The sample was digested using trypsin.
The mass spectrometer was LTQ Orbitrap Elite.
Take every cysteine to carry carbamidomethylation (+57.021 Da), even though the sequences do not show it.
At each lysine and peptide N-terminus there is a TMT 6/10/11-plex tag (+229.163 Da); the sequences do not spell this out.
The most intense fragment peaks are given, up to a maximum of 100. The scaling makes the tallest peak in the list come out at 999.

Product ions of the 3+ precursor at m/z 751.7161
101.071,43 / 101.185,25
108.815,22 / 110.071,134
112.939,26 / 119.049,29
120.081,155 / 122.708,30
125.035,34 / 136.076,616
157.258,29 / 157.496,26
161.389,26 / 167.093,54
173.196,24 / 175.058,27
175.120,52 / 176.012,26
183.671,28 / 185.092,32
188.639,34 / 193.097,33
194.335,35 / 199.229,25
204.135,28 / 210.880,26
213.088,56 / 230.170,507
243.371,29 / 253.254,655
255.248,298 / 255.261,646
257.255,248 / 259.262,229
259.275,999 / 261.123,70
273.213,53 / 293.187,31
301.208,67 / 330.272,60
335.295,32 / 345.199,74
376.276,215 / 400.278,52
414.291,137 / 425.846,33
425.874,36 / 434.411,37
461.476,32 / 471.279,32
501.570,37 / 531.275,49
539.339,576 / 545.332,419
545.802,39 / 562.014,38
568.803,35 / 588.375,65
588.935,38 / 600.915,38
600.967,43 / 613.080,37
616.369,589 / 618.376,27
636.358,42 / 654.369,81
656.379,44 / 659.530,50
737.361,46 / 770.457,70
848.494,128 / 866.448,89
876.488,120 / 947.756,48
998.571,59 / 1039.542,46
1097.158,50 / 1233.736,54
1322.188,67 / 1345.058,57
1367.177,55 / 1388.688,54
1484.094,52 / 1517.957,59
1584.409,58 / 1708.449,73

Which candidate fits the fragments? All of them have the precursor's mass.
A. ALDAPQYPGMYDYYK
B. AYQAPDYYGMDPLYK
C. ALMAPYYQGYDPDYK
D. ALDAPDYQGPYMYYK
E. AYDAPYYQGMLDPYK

The peptide is ALMAPYYQGYDPDYK (C). Matched b and y ions stand at 5 for A, 4 for B, 11 for C, 5 for D and 4 for E.

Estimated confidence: 0.99
Matched peaks:
ion	m/z
y1+	376.276
y1++	188.639
y2+	539.339
y3+	654.369
y5+	866.448
b1+	301.208
b2+	414.291
b3+	545.332
b4+	616.369
b6+	876.488
b7+	1039.542
y3-H2O+	636.358
a1+	273.213
a4+	588.375
a6+	848.494
immonium Q	101.071
immonium Y	136.076
whole tag	230.170